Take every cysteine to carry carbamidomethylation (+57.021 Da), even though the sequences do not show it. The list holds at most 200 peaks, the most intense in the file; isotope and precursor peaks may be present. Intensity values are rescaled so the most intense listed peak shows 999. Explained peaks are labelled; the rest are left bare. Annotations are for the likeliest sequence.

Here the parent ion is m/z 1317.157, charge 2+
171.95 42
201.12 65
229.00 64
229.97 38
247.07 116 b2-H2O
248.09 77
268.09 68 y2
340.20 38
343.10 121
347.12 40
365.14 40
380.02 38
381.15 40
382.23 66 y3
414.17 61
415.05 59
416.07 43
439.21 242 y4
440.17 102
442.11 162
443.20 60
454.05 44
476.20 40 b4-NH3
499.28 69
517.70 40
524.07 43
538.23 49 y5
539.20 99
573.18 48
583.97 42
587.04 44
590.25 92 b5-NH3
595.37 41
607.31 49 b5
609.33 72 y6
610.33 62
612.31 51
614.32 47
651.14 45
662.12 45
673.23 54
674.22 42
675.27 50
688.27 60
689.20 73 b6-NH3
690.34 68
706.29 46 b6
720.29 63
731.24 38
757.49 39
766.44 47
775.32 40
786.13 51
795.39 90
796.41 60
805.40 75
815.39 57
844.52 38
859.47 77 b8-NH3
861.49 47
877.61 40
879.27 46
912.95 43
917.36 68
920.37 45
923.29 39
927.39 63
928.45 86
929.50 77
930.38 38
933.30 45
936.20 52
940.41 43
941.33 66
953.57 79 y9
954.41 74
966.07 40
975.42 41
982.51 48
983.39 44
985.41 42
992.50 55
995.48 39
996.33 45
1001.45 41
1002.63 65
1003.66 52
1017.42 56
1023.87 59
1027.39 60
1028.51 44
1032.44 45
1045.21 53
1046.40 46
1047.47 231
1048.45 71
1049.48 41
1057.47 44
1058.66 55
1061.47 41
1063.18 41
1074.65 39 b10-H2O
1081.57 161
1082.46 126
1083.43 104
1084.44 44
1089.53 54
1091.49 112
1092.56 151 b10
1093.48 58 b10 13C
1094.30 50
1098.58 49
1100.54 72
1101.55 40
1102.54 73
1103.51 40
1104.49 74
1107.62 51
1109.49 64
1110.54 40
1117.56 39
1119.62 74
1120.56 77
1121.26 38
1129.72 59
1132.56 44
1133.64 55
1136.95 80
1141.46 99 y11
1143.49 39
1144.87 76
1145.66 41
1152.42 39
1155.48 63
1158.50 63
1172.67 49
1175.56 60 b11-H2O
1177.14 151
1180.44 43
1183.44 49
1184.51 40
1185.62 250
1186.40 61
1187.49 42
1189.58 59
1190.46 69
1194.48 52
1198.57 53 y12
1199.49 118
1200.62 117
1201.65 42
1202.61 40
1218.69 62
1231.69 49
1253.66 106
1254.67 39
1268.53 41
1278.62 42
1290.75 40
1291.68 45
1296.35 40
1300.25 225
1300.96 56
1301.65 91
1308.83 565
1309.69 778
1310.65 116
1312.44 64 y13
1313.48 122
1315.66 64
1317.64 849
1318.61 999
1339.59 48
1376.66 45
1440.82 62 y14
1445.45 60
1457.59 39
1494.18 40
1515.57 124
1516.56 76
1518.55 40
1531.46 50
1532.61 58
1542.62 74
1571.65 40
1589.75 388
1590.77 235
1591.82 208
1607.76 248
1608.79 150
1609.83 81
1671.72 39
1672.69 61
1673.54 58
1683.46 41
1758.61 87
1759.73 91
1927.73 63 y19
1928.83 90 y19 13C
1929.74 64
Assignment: QK(+8)PMNVGLSETQNGGMSQEAVGNIK(+8)
Est. probability: 0.99
Modifications: a heavy SILAC label on K2 and a heavy SILAC label on K25
Monoisotopic mass: 2632.2920 Da
Explained intensity: 11%
Cleavages seen: 13 of 24
Protein: ATP-dependent RNA helicase DDX18 (DDX18, Q9NVP1)
Residues: 58-82
Order taken from the database: Q1-N5, G7-E10, G15-M16, S17-E19, I24-K25

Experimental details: The sample under study is from Homo sapiens. Acquisition was done on Orbitrap Fusion. Low-resolution MS/MS; allow 0.5 m/z on fragment masses.